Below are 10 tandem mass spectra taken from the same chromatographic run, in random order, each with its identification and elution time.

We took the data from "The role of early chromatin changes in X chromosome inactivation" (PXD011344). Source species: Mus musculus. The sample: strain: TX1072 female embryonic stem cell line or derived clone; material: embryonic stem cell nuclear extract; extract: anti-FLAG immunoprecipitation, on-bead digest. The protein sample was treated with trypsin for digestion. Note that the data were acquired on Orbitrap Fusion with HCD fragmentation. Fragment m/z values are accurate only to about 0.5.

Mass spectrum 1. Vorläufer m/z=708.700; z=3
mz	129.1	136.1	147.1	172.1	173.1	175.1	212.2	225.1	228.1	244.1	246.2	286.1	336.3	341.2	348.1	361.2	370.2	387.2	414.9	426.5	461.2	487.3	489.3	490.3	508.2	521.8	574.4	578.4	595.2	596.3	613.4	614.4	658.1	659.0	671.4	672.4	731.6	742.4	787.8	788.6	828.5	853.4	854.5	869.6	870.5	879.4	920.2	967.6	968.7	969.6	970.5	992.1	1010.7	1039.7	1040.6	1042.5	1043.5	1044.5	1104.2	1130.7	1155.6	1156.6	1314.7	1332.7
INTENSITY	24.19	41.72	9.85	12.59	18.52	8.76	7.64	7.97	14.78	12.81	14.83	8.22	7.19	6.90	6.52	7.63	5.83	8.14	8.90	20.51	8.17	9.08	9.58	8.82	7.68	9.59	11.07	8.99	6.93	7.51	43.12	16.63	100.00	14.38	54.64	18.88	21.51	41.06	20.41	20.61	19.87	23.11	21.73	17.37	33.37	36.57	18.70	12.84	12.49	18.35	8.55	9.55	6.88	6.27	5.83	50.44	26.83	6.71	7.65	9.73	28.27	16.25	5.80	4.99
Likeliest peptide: YSEKEEIYIVQAPNVDVK, 99%
Peak labels: 147.1 [y1], 246.2 [y2], 361.2 [y3], 574.4 [y5], 671.4 [y6], 336.3 [y6^2+], 742.4 [y7], 870.5 [y8], 969.6 [y9], 508.2 [b4], 879.4 [b7], 1042.5 [b8], 521.8 [b8^2+], 1155.6 [b9], 578.4 [b9^2+], 129.1 [y1-H2O], 228.1 [y2-H2O], 853.4 [y8-NH3], 136.1 [imm. Y], 672.4 [y6 isotope], 970.5 [y9 isotope], 1043.5 [b8 isotope], 1156.6 [b9 isotope]
RT: 51.5 min

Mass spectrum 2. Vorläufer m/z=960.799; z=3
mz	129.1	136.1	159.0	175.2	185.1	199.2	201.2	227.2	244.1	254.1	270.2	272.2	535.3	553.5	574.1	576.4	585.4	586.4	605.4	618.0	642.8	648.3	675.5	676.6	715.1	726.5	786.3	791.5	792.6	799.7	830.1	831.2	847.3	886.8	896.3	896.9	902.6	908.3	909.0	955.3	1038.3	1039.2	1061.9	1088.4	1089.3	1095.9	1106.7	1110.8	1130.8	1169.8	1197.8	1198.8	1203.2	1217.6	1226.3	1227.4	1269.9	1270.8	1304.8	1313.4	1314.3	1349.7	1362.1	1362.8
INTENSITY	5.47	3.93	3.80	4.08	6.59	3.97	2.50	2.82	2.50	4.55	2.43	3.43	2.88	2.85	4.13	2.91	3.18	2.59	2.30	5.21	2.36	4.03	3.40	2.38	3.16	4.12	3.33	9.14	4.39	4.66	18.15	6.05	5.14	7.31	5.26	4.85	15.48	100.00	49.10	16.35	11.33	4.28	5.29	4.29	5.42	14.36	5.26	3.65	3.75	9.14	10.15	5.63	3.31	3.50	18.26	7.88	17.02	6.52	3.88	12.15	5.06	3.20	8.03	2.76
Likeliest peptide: GTPSSGGFDDSTLPLVDKSLDGEKSNTR, 99%
Peak labels: 175.2 [y1], 605.4 [y5], 791.5 [y7], 1106.7 [y10], 618.0 [y11^2+], 1349.7 [y12], 675.5 [y12^2+], 830.1 [y15^2+], 1038.3 [y19^2+], 1095.9 [y20^2+], 1197.8 [y22^2+], 1226.3 [y23^2+], 1269.9 [y24^2+], 1313.4 [y25^2+], 1362.1 [y26^2+], 908.3 [y26^3+], 159.0 [b2], 792.6 [y7 isotope]
RT: 50.4 min

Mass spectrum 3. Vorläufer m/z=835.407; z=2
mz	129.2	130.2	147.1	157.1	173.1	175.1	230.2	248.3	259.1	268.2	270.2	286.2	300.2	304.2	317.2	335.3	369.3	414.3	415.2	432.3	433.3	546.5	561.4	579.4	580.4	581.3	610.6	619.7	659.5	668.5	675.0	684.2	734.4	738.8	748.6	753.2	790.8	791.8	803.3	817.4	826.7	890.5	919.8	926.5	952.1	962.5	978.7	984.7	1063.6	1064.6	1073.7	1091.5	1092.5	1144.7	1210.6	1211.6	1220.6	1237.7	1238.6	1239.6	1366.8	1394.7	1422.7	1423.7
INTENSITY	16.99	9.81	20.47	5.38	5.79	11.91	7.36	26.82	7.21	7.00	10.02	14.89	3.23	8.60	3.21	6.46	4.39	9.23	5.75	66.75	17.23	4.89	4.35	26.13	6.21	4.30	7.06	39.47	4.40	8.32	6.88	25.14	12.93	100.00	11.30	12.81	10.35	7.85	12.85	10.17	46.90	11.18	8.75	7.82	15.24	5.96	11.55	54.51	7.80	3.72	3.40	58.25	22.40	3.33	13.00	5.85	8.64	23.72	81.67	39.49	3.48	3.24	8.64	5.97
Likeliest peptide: SSEEPYRLEFPSTK, 99%
Peak labels: 248.3 [y2], 335.3 [y3], 432.3 [y4], 579.4 [y5], 1237.7 [y10], 1366.8 [y11], 684.2 [y11^2+], 748.6 [y12^2+], 175.1 [b2], 304.2 [b3], 962.5 [b8], 1091.5 [b9], 546.5 [b9^2+], 1238.6 [b10], 668.5 [b11^2+], 1422.7 [b12], 129.2 [y1-H2O], 230.2 [y2-H2O], 317.2 [y3-H2O], 414.3 [y4-H2O], 561.4 [y5-H2O], 675.0 [y11-H2O^2+], 157.1 [b2-H2O], 286.2 [b3-H2O], 1073.7 [b9-H2O], 1063.6 [a9], 1210.6 [a10], 1394.7 [a12], 147.1 [y1 or a2], 619.7 [y10^2+ or b10^2+], 1220.6 [b10-H2O or y10-NH3], 826.7 [prec-H2O^2+], 580.4 [y5 isotope], 1092.5 [b9 isotope], 1239.6 [b10 isotope], 1423.7 [b12 isotope]
RT: 39.0 min

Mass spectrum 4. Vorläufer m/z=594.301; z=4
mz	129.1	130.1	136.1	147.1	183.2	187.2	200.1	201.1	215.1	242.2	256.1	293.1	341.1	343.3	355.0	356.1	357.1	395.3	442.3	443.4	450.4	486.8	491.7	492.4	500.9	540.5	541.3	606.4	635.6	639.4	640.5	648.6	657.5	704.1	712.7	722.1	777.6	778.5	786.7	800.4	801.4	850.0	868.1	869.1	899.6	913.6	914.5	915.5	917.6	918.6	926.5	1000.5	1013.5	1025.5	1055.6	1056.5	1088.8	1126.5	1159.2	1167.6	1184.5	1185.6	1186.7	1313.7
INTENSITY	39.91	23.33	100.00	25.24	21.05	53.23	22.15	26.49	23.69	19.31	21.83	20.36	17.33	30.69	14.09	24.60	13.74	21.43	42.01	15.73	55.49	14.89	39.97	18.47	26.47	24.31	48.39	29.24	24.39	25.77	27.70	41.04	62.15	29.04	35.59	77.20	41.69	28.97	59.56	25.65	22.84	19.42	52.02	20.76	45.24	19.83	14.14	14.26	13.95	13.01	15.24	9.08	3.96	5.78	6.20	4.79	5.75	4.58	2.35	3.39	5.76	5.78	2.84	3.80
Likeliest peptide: TLQVVVYEEEEEDGTLKQHK, 99%
Peak labels: 147.1 [y1], 540.5 [y4], 926.5 [y8], 1055.6 [y9], 1184.5 [y10], 1313.7 [y11], 657.5 [y11^2+], 722.1 [y12^2+], 786.7 [y13^2+], 868.1 [y14^2+], 917.6 [y15^2+], 215.1 [b2], 343.3 [b3], 442.3 [b4], 541.3 [b5], 640.5 [b6], 129.1 [y1-H2O], 395.3 [y3-NH3], 1167.6 [y10-NH3], 915.5 [b8-NH3], 187.2 [a2], 136.1 [imm. Y], 443.4 [b4 isotope], 1056.5 [y9 isotope]
RT: 37.8 min

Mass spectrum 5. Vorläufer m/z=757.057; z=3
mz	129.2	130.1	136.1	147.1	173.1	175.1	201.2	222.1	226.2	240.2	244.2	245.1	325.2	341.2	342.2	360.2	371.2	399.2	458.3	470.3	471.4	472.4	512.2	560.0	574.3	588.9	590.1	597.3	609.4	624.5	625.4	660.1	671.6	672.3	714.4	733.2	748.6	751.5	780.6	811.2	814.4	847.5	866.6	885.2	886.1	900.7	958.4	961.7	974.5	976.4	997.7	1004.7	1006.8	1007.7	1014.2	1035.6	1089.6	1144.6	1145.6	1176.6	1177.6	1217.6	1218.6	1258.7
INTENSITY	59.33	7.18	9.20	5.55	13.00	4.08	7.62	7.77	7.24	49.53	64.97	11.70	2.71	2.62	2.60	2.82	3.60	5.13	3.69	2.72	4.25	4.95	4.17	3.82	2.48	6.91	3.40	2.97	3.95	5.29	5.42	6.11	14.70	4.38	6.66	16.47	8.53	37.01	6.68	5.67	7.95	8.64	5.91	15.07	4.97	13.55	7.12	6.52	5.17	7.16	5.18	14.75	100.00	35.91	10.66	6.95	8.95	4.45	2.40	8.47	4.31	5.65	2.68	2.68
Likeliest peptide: EKPDGELLGIKLESGEQSDPK, 99%
Peak labels: 147.1 [y1], 244.2 [y2], 574.3 [y5], 847.5 [y8], 976.4 [y9], 1089.6 [y10], 1217.6 [y11], 609.4 [y11^2+], 900.7 [y17^2+], 1006.8 [y19^2+], 671.6 [y19^3+], 470.3 [b4], 129.2 [y1-H2O], 226.2 [y2-H2O], 341.2 [y3-H2O], 240.2 [b2-H2O], 1004.7 [b19-H2O^2+], 1218.6 [y11 isotope]
RT: 40.5 min

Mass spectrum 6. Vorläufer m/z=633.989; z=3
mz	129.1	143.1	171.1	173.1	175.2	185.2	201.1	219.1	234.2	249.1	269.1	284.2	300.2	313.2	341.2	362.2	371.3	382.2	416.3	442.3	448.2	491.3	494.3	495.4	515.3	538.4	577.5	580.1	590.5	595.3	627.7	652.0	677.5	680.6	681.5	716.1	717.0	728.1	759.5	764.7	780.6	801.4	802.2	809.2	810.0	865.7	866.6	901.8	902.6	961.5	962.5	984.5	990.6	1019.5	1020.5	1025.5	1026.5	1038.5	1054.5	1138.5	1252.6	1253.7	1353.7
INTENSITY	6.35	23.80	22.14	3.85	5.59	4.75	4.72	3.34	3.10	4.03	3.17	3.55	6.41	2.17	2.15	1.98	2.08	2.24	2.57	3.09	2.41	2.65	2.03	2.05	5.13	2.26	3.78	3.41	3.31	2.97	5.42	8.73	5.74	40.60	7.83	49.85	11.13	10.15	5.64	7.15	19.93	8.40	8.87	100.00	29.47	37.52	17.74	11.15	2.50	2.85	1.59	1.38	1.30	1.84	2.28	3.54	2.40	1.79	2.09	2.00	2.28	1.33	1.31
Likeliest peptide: GLLGEAGGSEAREGAEQLR, 99%
Peak labels: 175.2 [y1], 416.3 [y3], 802.2 [y7], 515.3 [y9^2+], 652.0 [y12^2+], 680.6 [y13^2+], 716.1 [y14^2+], 780.6 [y15^2+], 809.2 [y16^2+], 865.7 [y17^2+], 577.5 [y17^3+], 171.1 [b2], 284.2 [b3], 341.2 [b4], 143.1 [a2], 313.2 [a4]
RT: 30.2 min

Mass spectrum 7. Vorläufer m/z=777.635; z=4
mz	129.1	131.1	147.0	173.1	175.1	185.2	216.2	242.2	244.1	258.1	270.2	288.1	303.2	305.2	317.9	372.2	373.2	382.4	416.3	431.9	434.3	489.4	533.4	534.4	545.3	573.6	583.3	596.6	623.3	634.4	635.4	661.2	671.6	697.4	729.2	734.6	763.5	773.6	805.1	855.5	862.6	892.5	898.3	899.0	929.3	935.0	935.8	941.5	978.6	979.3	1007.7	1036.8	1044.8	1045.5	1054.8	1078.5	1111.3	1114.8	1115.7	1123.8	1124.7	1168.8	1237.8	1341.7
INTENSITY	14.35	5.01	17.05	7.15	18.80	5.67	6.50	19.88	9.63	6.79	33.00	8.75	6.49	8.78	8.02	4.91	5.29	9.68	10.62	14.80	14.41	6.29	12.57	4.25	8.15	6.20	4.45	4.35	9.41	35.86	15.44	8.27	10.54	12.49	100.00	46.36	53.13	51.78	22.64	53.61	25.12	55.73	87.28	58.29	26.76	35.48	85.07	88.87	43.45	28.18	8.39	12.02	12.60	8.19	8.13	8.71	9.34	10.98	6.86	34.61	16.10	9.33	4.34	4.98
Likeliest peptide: SSLQENLDLKDKQASEENTDVETVMRK, 99%
Peak labels: 303.2 [y2], 434.3 [y3], 533.4 [y4], 634.4 [y5], 317.9 [y5^2+], 763.5 [y6], 382.4 [y6^2+], 862.6 [y7], 431.9 [y7^2+], 489.4 [y8^2+], 1078.5 [y9], 805.1 [y14^2+], 1054.8 [y18^2+], 1111.3 [y19^2+], 1168.8 [y20^2+], 855.5 [y22^3+], 898.3 [y23^3+], 978.6 [y25^3+], 1007.7 [y26^3+], 175.1 [b2], 288.1 [b3], 416.3 [b4], 545.3 [b5], 1123.8 [b20^2+], 1237.8 [b22^2+], 935.8 [b25^3+], 129.1 [y1-H2O], 1045.5 [y18-H2O^2+], 270.2 [b3-H2O], 1114.8 [b20-H2O^2+], 147.0 [y1 or a2], 534.4 [y4 isotope], 635.4 [y5 isotope]
RT: 35.6 min

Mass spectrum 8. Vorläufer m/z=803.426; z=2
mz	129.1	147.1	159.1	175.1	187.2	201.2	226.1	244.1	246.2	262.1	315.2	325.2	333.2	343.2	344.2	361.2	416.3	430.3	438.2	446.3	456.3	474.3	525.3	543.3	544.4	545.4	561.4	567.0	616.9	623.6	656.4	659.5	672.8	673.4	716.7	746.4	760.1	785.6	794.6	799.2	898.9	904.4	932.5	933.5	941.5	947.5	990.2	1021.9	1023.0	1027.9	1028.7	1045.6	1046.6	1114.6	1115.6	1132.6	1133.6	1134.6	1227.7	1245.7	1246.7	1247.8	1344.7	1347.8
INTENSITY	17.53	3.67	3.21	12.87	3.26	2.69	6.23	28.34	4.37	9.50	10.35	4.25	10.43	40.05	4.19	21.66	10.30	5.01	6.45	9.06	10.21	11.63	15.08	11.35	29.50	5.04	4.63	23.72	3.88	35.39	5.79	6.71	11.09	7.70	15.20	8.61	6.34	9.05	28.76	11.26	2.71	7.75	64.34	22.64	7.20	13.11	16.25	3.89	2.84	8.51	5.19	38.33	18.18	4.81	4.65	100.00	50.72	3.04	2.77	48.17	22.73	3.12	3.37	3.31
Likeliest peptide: SSSVLSLEGSDKGLAR, 99%
Peak labels: 246.2 [y2], 416.3 [y4], 544.4 [y5], 659.5 [y6], 746.4 [y7], 932.5 [y9], 1045.6 [y10], 1132.6 [y11], 567.0 [y11^2+], 1245.7 [y12], 623.6 [y12^2+], 1344.7 [y13], 672.8 [y13^2+], 760.1 [y15^2+], 262.1 [b3], 361.2 [b4], 474.3 [b5], 561.4 [b6], 947.5 [b10], 1114.6 [y11-H2O], 1227.7 [y12-H2O], 244.1 [b3-H2O], 343.2 [b4-H2O], 456.3 [b5-H2O], 543.3 [b6-H2O], 656.4 [b7-H2O], 147.1 [a2], 333.2 [a4], 446.3 [a5], 175.1 [b2 or y1], 716.7 [y14^2+ or b15^2+], 785.6 [b8-H2O or y8-H2O], 794.6 [prec-H2O^2+], 545.4 [y5 isotope], 933.5 [y9 isotope], 1046.6 [y10 isotope], 1133.6 [y11 isotope], 1246.7 [y12 isotope]
RT: 31.8 min

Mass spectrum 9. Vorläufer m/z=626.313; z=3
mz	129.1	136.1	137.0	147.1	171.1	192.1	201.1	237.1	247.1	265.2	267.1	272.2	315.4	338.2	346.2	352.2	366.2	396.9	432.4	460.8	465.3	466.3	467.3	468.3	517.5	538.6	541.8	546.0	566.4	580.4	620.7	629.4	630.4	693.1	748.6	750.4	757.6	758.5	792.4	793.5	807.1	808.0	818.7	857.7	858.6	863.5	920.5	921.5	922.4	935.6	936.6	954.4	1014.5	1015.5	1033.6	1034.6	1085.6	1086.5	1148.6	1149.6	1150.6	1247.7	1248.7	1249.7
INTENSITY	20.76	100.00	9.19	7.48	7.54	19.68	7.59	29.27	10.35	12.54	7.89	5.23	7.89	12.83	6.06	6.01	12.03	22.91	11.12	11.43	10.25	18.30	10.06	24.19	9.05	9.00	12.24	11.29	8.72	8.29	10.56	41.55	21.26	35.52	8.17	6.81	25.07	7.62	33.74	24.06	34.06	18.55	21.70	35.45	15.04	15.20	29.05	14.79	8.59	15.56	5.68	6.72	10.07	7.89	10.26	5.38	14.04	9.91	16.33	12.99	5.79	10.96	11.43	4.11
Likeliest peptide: YTVEHVDLGAYYYRK, 99%
Peak labels: 147.1 [y1], 466.3 [y3], 629.4 [y4], 315.4 [y4^2+], 792.4 [y5], 396.9 [y5^2+], 863.5 [y6], 432.4 [y6^2+], 920.5 [y7], 460.8 [y7^2+], 1033.6 [y8], 517.5 [y8^2+], 1148.6 [y9], 1247.7 [y10], 693.1 [y11^2+], 757.6 [y12^2+], 807.1 [y13^2+], 538.6 [y13^3+], 857.7 [y14^2+], 265.2 [b2], 1014.5 [b9], 1085.6 [b10], 1248.7 [b11], 129.1 [y1-H2O], 748.6 [y12-H2O^2+], 346.2 [b3-H2O], 237.1 [a2], 465.3 [a4], 247.1 [b2-H2O or b4^2+], 620.7 [prec-H2O^3+], 136.1 [imm. Y], 921.5 [y7 isotope], 1015.5 [b9 isotope], 1034.6 [y8 isotope], 1086.5 [b10 isotope], 1149.6 [y9 isotope], 1249.7 [b11 isotope]
RT: 37.9 min

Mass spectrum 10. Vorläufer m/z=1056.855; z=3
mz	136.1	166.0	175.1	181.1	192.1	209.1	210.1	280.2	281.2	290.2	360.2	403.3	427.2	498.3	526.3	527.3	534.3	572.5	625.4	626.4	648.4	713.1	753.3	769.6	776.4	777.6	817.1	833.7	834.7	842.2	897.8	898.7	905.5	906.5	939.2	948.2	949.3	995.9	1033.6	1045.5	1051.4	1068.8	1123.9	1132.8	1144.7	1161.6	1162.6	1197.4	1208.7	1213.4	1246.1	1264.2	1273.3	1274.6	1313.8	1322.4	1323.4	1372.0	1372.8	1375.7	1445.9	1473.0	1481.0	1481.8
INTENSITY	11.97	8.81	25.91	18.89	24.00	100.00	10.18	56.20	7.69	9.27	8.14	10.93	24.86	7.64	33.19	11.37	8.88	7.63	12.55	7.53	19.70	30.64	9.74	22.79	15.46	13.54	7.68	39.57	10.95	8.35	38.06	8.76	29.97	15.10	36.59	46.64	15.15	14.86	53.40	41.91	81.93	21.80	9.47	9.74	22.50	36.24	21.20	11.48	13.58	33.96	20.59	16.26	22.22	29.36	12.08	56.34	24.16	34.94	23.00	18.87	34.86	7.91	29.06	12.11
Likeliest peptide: AHAFVVQQREEELQQTLQQEQNMLDR, 99%
Peak labels: 175.1 [y1], 290.2 [y2], 403.3 [y3], 534.3 [y4], 776.4 [y6], 905.5 [y7], 1033.6 [y8], 1161.6 [y9], 1274.6 [y10], 1375.7 [y11], 1144.7 [y18^2+], 1208.7 [y19^2+], 1322.4 [y21^2+], 1372.0 [y22^2+], 1481.0 [y24^2+], 209.1 [b2], 280.2 [b3], 427.2 [b4], 526.3 [b5], 625.4 [b6], 753.3 [b7], 769.6 [b13^2+], 833.7 [b14^2+], 897.8 [b15^2+], 948.2 [b16^2+], 1068.8 [b18^2+], 1132.8 [b19^2+], 1197.4 [b20^2+], 572.5 [y9-H2O^2+], 939.2 [b16-H2O^2+], 181.1 [a2], 498.3 [a5], 648.4 [y5 or b11^2+], 713.1 [b12^2+ or b18^3+], 527.3 [b5 isotope], 906.5 [y7 isotope], 1162.6 [y9 isotope]
RT: 61.0 min